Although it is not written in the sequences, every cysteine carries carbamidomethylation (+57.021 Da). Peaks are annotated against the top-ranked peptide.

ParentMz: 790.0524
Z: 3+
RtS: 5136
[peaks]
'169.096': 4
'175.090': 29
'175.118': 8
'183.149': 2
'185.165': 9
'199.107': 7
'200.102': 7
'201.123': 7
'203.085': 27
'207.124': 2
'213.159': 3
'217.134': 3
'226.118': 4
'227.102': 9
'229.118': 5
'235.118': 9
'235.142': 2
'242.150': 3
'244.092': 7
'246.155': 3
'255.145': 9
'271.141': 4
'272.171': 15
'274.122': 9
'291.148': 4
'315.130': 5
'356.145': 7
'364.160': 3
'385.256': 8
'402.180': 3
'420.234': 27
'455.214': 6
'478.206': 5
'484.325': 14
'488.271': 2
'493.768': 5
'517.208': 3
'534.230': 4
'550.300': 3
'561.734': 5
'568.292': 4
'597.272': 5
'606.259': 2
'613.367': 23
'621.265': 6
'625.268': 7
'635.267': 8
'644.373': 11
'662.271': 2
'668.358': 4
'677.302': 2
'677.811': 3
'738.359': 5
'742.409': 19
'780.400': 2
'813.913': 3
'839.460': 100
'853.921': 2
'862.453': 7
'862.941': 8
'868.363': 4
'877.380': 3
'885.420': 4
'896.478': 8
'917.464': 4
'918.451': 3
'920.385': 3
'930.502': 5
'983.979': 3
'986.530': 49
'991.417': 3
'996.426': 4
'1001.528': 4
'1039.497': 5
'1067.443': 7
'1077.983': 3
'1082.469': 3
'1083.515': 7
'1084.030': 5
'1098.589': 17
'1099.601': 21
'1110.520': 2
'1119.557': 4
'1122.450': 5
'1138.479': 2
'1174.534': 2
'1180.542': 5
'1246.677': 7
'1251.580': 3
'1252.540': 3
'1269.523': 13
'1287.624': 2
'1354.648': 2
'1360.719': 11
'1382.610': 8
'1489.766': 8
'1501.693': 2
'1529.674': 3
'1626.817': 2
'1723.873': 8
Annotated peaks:
- y(7), 839.460
- y(8), 986.530
- a(2), 175.090
- y(7)++, 420.234
- b(2), 203.085
- y(5), 613.367
- y(9), 1099.601
- y(6), 742.409
- y(2), 272.171
- y(4), 484.325
- b(11), 1269.523
- y(11), 1360.719
- PE internal, 227.102
- PH internal, 235.118
- VL-CO internal, 185.165
- b(3), 274.122
- y(2)-NH3, 255.145
- y(12), 1489.766
- y(3), 385.256
- b(12), 1382.610
- b(11)++, 635.267
- y(14), 1723.873
- y(1), 175.118
- PHENF internal, 625.268
- y(14)++, 862.453
- PE-CO internal, 199.107
- EV-CO internal, 201.123
- PEE internal, 356.145
- QD internal, 244.092
- y(10), 1246.677
- AQ internal, 200.102
- PEEV internal, 455.214
- b(10), 1122.450
- PHENFI internal, 738.359
- AQD internal, 315.130
- EV internal, 229.118
- b(10)++, 561.734
- y(17)-NH3++, 1039.497
- y(8)++, 493.768
- DQPH internal, 478.206
- PEEVL internal, 568.292
- QP internal, 226.118
- y(15)-H2O++, 917.464
- AAQ internal, 271.141
- VL internal, 213.159
- PHE internal, 364.160
- y(13)++, 813.913
- b(4), 402.180
- b(13), 1529.674
- y(16)++, 983.979
- b(5), 517.208
- a(13), 1501.693
- PH-CO internal, 207.124
- y(14)-NH3++, 853.921
- y(13), 1626.817
Leading candidate: MAAQDQPHENFIFPEEVLPR 0.99
Modified residues: none; Formula: C106H158N28O32S; Theoretical neutral mass: 2367.1318 Da; Error: +1.5 ppm; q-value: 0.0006; Organism: Phaeocystis antarctica; Measured neutral mass: 2367.135 Da; Specificity: one end was not made by the enzyme; Order taken from the database: M1-A2

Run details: Sample species: Phaeocystis antarctica. Digestion enzyme: trypsin. Data were collected on Q Exactive.